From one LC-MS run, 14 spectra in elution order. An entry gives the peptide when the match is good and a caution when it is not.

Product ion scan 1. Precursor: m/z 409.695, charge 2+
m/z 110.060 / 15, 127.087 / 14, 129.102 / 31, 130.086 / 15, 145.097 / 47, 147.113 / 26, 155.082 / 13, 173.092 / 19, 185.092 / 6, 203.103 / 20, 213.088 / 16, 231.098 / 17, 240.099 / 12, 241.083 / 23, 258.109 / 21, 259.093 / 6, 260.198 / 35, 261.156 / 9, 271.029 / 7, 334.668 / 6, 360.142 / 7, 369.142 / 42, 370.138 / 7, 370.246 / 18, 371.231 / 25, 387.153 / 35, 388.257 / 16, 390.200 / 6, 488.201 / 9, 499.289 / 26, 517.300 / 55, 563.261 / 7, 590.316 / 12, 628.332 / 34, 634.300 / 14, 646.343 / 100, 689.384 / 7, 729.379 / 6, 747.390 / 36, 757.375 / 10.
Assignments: [(563.261, "y4"), (634.300, "y5 +A"), (185.092, "b2 +SP")]
Peptide: SPAQMER
Match confidence: good
Calculated mass: 817.3752 Da
Bonds covered: 2 of 6
Source protein: Probable uroporphyrin-III C-methyltransferase HemD (Uroporphyrinogen III methylase) (Urogen III methylase) (SUMT) (Urogen III methylase) (UROM) (hemD, Q6MX34)
Residues: 334-340
Likely also present: ATEEQLK/2 at m/z 409.72, with y1 147.113, b2 173.092, y2 260.198, y3 388.257, y4 517.300, y5 646.343, y6 747.390

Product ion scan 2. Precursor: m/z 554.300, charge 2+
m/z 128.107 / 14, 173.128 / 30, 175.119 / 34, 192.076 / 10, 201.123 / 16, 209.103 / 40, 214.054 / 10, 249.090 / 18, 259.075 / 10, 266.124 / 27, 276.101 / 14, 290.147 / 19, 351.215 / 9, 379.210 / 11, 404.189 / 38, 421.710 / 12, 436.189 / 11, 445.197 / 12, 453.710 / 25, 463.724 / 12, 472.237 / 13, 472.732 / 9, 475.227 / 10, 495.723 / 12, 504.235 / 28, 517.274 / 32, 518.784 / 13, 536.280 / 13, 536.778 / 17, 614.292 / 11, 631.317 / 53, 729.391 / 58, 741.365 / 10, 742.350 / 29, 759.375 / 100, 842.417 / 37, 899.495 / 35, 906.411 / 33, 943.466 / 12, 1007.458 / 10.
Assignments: [(729.391, "y7"), (899.495, "y9 +GL"), (518.784, "y10^2+ +H"), (209.103, "b2 +AH"), (266.124, "b3 +G"), (379.210, "b4 +L"), (943.466, "b10-H2O"), (472.237, "b10-H2O^2+"), (472.732, "b10-NH3^2+"), (351.215, "a4")]
Peptide: AHGLPSAAQQK
Match confidence: good
Calculated mass: 1106.5833 Da
Bonds covered: 4 of 10
Source protein: Nucleoid-associated protein EspR (espR, P9WJB7)
Residues: 106-116
Likely also present: VTM(ox)QNLNDR/2 at m/z 553.77, with y1 175.119, b2 201.123, y2 290.147, y3 404.189, y4 517.274, y5 631.317, y6 759.375, y7 906.411, y8 1007.458

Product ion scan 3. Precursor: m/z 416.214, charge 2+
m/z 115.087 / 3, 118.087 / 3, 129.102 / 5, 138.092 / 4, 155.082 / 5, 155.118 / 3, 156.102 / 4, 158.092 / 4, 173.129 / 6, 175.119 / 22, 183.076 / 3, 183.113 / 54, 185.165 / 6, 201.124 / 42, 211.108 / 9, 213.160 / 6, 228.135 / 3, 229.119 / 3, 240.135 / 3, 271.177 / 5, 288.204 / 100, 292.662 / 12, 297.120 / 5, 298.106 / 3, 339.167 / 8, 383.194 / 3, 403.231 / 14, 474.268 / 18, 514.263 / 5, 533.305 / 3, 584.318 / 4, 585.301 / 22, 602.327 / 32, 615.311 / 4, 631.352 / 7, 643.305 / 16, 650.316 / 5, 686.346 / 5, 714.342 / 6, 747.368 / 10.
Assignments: [(118.087, "y1 +V"), (514.263, "b4"), (643.305, "b5 +E"), (714.342, "b6 +A"), (615.311, "a5"), (686.346, "a6")]
Peptide: LRDEEAV
Match confidence: good
Calculated mass: 830.4134 Da
Bonds covered: 3 of 6
Source protein: Putative antitoxin VapB44 (vapB44, P9WJ17)
Residues: 74-80

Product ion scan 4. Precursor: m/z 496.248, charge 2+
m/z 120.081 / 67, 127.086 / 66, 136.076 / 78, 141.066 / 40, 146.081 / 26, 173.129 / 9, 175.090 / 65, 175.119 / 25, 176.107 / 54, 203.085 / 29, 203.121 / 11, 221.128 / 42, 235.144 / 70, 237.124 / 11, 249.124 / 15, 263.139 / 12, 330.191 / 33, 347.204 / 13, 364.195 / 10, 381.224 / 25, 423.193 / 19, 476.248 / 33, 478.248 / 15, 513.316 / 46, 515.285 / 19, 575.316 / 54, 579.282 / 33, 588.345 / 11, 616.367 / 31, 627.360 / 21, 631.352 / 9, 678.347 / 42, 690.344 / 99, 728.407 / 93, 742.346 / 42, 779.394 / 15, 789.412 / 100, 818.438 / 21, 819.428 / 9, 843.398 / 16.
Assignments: [(175.119, "y1 +R"), (347.204, "y3 +TA"), (476.248, "y4 +E"), (575.316, "y5 +V"), (690.344, "y6 +D"), (789.412, "y7 +V"), (203.085, "b2 +AM"), (175.090, "a2")]
Peptide: AMVDVETAR
Match confidence: firm
Calculated mass: 990.4804 Da
Bonds covered: 6 of 8
Source protein: Peptidoglycan endopeptidase RipA (ripA, O53168)
Residues: 77-85
Likely also present: FTYGVM(ox)EK/2 at m/z 495.73, with b2 249.124, y3 423.193, y5 579.282, y6 742.346, y7 843.398

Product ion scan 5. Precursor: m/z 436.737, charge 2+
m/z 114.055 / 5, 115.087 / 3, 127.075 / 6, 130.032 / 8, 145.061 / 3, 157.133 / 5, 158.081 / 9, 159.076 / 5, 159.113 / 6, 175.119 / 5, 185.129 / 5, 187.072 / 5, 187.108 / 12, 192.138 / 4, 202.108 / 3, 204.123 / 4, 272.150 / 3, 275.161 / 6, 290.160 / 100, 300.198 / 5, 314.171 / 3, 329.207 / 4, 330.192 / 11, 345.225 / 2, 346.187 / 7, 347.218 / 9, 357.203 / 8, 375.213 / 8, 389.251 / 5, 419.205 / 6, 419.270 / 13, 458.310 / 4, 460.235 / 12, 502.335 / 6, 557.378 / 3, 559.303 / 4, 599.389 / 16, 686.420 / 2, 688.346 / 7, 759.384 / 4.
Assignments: [(175.119, "y1 +R"), (460.235, "y4 +PMG"), (559.303, "y5 +V"), (688.346, "y6 +E"), (759.384, "y7 +A"), (185.129, "b2 +LA"), (314.171, "b3 +E"), (157.133, "a2")]
Peptide: LAEVPMGR
Match confidence: good
Calculated mass: 871.4586 Da
Bonds covered: 5 of 7
Source protein: Uncharacterized oxidoreductase Rv1350 (fabG2, P9WGR9)
Residues: 205-212

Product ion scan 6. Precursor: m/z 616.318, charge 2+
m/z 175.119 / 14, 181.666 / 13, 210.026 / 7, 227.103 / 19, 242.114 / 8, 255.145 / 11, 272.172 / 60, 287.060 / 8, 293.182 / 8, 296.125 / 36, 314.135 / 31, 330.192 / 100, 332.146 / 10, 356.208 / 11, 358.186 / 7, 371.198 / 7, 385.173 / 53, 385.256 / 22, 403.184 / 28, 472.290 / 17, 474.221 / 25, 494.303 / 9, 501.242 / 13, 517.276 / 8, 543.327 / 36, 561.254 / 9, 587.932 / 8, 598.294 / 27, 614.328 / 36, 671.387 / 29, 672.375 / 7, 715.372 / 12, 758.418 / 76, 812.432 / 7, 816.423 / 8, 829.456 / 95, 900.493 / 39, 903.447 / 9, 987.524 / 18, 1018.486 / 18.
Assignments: [(175.119, "y1 +R"), (272.172, "y2 +P"), (385.256, "y3 +L"), (472.290, "y4 +S"), (543.327, "y5 +A"), (671.387, "y6 +Q"), (758.418, "y7 +S"), (829.456, "y8 +A"), (900.493, "y9 +A"), (987.524, "y10 +S"), (332.146, "b3 +(ac)-TTS"), (403.184, "b4 +A"), (474.221, "b5 +A"), (561.254, "b6 +S"), (255.145, "y2-NH3"), (371.198, "y7-NH3^2+"), (812.432, "y8-NH3"), (227.103, "b2-H2O"), (314.135, "b3-H2O"), (385.173, "b4-H2O")]
Peptide: (ac)-TTSAASQASLPR
Match confidence: firm
Calculated mass: 1230.6204 Da
Bonds covered: 10 of 11
Source protein: HTH-type transcriptional regulator EthR (ethR, P9WMC1)
Residues: 2-13

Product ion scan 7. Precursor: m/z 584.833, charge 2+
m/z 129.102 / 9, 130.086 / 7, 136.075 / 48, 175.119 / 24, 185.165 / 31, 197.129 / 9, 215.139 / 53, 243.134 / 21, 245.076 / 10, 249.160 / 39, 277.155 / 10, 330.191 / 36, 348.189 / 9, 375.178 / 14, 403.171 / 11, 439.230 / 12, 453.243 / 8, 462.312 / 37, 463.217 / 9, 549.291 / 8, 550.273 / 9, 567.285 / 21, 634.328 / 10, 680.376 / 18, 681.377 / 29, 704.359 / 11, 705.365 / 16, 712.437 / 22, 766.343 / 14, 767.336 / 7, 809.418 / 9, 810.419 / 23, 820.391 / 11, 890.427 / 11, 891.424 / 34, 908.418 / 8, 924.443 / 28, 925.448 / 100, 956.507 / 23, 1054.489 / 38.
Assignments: [(175.119, "y1 +R"), (956.507, "y8"), (185.165, "a2")]
Peptide: LVDDLLLPDR
Match confidence: tentative
Likely also present: LYADAGLDNSK/2 at m/z 583.79, with b2 277.155, b3 348.189, b4 463.217, b7 704.359, y9 890.427

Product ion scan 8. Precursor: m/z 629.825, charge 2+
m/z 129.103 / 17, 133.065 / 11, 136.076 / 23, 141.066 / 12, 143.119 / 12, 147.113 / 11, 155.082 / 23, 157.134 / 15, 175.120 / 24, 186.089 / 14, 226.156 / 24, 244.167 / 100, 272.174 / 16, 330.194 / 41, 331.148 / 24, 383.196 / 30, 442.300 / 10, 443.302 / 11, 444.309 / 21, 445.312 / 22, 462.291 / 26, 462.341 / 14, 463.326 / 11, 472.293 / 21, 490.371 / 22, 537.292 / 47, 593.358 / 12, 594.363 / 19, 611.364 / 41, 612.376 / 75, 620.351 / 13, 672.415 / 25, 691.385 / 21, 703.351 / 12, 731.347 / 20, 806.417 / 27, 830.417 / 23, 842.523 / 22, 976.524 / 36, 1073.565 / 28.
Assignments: [(147.113, "y1 +K"), (244.167, "y2 +P"), (620.351, "y6"), (691.385, "y7 +A"), (806.417, "y8 +D"), (976.524, "y10 +GL"), (1073.565, "y11 +P"), (537.292, "y11^2+"), (186.089, "b2 +AN"), (129.103, "y1-H2O"), (226.156, "y2-H2O"), (383.196, "int. PGLD"), (136.076, "Imm-Y")]
Peptide: ANPGLDAGGYVPK
Match confidence: firm
Calculated mass: 1257.6354 Da
Bonds covered: 7 of 12
Source protein: Protein NrdI (nrdI, P9WIZ3)
Residues: 56-68

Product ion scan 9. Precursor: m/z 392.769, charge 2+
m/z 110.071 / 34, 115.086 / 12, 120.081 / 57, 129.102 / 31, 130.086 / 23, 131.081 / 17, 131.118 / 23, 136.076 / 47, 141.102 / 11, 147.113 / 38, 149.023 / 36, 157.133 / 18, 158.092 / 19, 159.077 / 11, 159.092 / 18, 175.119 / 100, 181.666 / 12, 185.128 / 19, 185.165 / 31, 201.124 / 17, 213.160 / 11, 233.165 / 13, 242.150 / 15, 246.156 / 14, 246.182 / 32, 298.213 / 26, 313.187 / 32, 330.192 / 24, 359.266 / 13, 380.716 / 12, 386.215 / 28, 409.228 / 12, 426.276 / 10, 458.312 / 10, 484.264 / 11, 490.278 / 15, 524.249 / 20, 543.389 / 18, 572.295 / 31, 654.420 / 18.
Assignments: [(147.113, "y1 +K"), (246.182, "y2 +V"), (359.266, "y3 +I"), (543.389, "y5 +AI"), (242.150, "b2 +LQ"), (313.187, "b3 +A"), (426.276, "b4 +I"), (129.102, "y1-H2O"), (130.086, "y1-NH3"), (654.420, "y6-NH3"), (298.213, "int. AII")]
Peptide: LQAIIVK
Match confidence: firm
Calculated mass: 783.5218 Da
Bonds covered: 5 of 6
Source protein: Probable acyl-CoA dehydrogenase FadE23 (fadE23, P95186)
Residues: 11-17

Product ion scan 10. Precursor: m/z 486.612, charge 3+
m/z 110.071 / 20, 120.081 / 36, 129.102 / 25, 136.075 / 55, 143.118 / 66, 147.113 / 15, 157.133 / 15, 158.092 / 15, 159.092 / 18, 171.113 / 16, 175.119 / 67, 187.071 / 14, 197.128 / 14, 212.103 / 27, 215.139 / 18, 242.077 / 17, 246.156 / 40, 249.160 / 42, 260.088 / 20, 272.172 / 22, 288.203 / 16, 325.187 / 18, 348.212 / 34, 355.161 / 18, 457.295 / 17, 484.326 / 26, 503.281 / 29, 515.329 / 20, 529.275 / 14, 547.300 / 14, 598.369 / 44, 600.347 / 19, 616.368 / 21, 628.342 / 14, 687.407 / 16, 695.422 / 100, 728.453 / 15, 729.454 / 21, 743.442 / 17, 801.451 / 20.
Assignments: [(175.119, "y1 +R"), (246.156, "y2 +A"), (529.275, "y5 +APD"), (628.342, "y6 +V"), (171.113, "b2 +AV"), (158.092, "y1-NH3"), (143.118, "a2"), (355.161, "int. APDA"), (547.300, "int. PIHQA"), (110.071, "Imm-H")]
Peptide: AVPIHQAIVAPDAR
Match confidence: good
Calculated mass: 1456.8150 Da
Bonds covered: 5 of 13
Source protein: Protein Rv0786c (Rv0786c, P71839)
Residues: 173-186

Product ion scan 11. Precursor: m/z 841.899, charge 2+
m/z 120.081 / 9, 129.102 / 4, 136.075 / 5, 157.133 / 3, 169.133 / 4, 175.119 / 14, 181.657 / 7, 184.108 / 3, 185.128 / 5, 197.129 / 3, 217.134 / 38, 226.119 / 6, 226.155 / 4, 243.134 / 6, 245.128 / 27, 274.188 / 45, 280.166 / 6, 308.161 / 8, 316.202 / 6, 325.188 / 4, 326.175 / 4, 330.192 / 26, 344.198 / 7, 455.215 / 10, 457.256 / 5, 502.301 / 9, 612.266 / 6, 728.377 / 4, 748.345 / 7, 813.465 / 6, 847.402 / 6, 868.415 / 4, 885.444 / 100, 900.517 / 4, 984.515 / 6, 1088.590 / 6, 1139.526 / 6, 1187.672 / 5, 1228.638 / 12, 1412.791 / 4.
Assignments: [(175.119, "y1 +R"), (748.345, "y6"), (847.402, "y7 +V"), (1139.526, "y9 +YE"), (185.128, "b2 +LA"), (157.133, "a2"), (136.075, "Imm-Y")]
Peptide: LALDMYEVGEQMQR
Match confidence: good
Calculated mass: 1681.7804 Da
Bonds covered: 5 of 13
Source protein: Conserved protein (Rv0078B, I6X8G2)
Residues: 12-25

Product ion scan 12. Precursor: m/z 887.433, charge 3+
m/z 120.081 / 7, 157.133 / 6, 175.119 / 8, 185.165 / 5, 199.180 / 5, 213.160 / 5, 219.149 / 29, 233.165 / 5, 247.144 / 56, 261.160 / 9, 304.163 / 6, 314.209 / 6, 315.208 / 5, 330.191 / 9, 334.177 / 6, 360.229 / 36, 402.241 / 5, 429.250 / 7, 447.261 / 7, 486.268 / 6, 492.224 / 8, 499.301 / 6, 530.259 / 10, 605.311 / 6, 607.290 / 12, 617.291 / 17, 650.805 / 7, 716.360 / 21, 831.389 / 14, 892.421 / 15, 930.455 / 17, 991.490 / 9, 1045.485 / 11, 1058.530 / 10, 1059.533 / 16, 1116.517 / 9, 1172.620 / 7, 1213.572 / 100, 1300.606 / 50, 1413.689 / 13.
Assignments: [(492.224, "y5"), (605.311, "y6 +I"), (892.421, "y9 +GTE"), (991.490, "y10 +V"), (157.133, "a2"), (120.081, "Imm-F")]
Peptide: ALNSGYFRPYTNADVVGTEIGGAC(cam)K
Match confidence: tentative
Likely also present: VFLLSPADVDVSPEER/2 at m/z 886.96, with y1 175.119, b2 247.144, y2 304.163, b3 360.229, y4 530.259, y5 617.291, y6 716.360, y7 831.389, y8 930.455, y9 1045.485, y10 1116.517, y11 1213.572, y12 1300.606, y13 1413.689

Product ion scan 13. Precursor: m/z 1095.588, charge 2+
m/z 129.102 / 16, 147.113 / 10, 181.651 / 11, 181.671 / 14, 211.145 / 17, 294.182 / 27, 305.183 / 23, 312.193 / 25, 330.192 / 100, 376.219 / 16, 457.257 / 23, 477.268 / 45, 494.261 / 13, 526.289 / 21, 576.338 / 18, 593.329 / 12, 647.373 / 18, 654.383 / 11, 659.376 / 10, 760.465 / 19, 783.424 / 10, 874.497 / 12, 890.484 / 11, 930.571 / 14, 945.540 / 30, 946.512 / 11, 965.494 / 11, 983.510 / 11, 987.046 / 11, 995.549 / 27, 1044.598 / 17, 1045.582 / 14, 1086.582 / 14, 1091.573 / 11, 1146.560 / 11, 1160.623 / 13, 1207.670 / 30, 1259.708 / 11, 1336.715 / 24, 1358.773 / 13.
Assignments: [(147.113, "y1 +K"), (305.183, "y3 +SA"), (376.219, "y4 +A"), (477.268, "y5 +T"), (576.338, "y6 +V"), (647.373, "y7 +A"), (760.465, "y8 +L"), (874.497, "y9 +N"), (945.540, "y10 +A"), (1044.598, "y11 +V"), (1207.670, "y12 +Y"), (1336.715, "y13 +E"), (890.484, "y17^2+"), (995.549, "y19^2+ +PL"), (983.510, "b9"), (1146.560, "b10 +Y"), (129.102, "y1-H2O"), (987.046, "y19-NH3^2+"), (494.261, "b5-H2O"), (593.329, "b6-H2O"), (965.494, "b9-H2O"), (1086.582, "precursor-H2O^2+"), (211.145, "int. PL"), (294.182, "int. PLT-H2O"), (312.193, "int. PLT"), (526.289, "int. PLTVD"), (654.383, "int. PLTVDK")]
Peptide: EAPLTVDKEYVANLAVTASAK
Match confidence: firm
Calculated mass: 2189.1580 Da
Bonds covered: 14 of 20
Source protein: Decaprenylphosphoryl-2-keto-beta-D-erythro-pentose reductase (dprE2, P9WGS9)
Residues: 203-223

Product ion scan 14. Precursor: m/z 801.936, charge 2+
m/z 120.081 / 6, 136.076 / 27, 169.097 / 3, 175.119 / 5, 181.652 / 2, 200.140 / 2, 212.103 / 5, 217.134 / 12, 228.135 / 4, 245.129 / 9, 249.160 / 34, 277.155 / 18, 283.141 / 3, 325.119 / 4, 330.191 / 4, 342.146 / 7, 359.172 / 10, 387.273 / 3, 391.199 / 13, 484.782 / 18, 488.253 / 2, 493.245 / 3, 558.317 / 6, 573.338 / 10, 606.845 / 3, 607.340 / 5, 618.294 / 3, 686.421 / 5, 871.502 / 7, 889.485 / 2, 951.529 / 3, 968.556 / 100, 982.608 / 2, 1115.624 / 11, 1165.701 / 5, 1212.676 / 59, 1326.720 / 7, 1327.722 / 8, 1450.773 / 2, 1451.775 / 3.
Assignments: [(175.119, "y1 +R"), (387.273, "y3 +VL"), (573.338, "y5 +GE"), (686.421, "y6 +L"), (871.502, "y8 +AN"), (968.556, "y9 +P"), (484.782, "y9^2+"), (1115.624, "y10 +F"), (558.317, "y10^2+"), (1212.676, "y11 +P"), (606.845, "y11^2+"), (1326.720, "y12 +N"), (277.155, "b2 +YL"), (391.199, "b3 +N"), (488.253, "b4 +P"), (951.529, "y9-NH3"), (618.294, "b5-NH3"), (249.160, "a2"), (169.097, "int. PA"), (200.140, "int. LN-CO"), (212.103, "int. NP"), (217.134, "int. PF-CO"), (228.135, "int. LN"), (245.129, "int. PF"), (283.141, "int. PAN"), (359.172, "int. NPF"), (120.081, "Imm-F"), (136.076, "Imm-Y"), (1327.722, "y12 M+1")]
Peptide: YLNPFPANLGEVLR
Match confidence: firm
Calculated mass: 1601.8566 Da
Bonds covered: 9 of 13
Source protein: 2-oxoglutarate oxidoreductase subunit KorA (korA, O53182)
Residues: 561-574

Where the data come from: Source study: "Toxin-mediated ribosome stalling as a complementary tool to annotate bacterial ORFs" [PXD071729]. The sample originates from Mycobacterium tuberculosis H37Rv. Digestion: trypsin. The mass spectrometer was Orbitrap Eclipse.